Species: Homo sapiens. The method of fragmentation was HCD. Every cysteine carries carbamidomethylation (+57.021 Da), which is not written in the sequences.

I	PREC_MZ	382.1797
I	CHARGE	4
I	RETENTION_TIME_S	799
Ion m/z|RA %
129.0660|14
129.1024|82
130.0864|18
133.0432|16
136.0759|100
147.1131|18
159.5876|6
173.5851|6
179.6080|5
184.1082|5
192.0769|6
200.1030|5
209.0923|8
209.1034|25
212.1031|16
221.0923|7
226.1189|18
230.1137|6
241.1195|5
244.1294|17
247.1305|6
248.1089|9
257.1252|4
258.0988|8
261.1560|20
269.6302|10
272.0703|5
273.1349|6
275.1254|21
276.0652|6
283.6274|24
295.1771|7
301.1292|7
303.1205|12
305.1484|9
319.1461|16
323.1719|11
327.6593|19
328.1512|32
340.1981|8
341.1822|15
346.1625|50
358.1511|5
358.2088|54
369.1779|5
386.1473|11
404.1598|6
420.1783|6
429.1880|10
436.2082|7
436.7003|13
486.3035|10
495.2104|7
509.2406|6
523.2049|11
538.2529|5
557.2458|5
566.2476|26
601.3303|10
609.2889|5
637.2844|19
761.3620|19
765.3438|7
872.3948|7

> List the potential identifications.
  AHHYGAQCDKPNK	very strong, 99%

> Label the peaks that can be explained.
129.0660 (internal GA), 129.1024 (y1-H2O+), 130.0864 (y1-NH3+), 133.0432 (immonium C(cam)), 136.0759 (immonium Y), 147.1131 (y1+), 173.5851 (b3++), 179.6080 (y3++), 184.1082 (internal PN-CO), 200.1030 (internal AQ), 209.1034 (b2+), 212.1031 (internal PN), 221.0923 (internal YG), 244.1294 (y2-NH3+), 247.1305 (internal HH-CO), 257.1252 (internal GAQ), 261.1560 (y2+), 273.1349 (internal HY-CO), 275.1254 (internal HH), 276.0652 (internal CD), 283.6274 (b5++), 301.1292 (internal HY), 319.1461 (b6++), 328.1512 (b3-H2O+), 340.1981 (y3-H2O+), 341.1822 (y3-NH3+), 346.1625 (b3+), 358.1511 (internal HYG), 358.2088 (y3+), 404.1598 (internal CDK), 429.1880 (internal HYGA), 436.2082 (y7-H2O++), 436.7003 (y7-NH3++), 486.3035 (y4+), 495.2104 (internal HHYG), 509.2406 (y9++), 538.2529 (a5+), 566.2476 (b5+), 601.3303 (y5+), 609.2889 (a6+), 637.2844 (b6+), 761.3620 (y6+), 765.3438 (b7+), 872.3948 (y7-NH3+)

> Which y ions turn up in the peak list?
y1, y2, y3, y4, y5, y6 and y9.

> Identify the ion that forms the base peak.
The annotation at m/z 136.0759 is immonium Y, which stands for the immonium ion of tyrosine.

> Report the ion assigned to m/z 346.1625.
That peak, m/z 346.1625, is b3+: the first 3 residues (AHH), charge 1+.

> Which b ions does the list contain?
b2, b3, b5, b6 and b7.